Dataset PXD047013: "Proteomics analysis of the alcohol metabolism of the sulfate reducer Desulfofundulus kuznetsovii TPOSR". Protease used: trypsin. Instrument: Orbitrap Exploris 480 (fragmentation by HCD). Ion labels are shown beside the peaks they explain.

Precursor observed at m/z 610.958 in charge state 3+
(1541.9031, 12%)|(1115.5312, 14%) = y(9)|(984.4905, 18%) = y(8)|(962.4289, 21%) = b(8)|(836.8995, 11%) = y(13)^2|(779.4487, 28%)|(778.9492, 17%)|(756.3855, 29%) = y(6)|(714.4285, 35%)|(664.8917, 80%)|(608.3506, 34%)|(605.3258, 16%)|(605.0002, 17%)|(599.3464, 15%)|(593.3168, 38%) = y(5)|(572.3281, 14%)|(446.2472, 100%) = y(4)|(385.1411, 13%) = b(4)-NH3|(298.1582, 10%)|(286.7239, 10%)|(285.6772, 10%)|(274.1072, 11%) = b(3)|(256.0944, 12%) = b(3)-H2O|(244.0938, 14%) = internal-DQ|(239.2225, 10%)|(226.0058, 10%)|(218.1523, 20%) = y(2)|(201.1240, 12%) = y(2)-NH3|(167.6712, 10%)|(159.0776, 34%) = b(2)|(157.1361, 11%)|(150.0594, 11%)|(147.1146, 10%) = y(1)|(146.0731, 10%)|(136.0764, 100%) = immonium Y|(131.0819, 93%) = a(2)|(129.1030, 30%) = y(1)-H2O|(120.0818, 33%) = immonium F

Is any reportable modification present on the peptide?
Modifications to report: none.

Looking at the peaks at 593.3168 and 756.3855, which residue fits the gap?
Observed 163.0687, residue mass 163.0633, matched to tyrosine (Y).

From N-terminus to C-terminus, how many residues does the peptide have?
The peptide is 15 residues long.

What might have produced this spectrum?
* SADQWKMDIYFPMAK, very strong

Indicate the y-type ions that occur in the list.
y1, y2, y4, y5, y6, y8, y9 and y13.

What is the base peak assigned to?
The ion y(4) accounts for m/z 446.2472: the last 4 residues (PMAK), charge 1+.

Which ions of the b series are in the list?
b2, b3 and b8.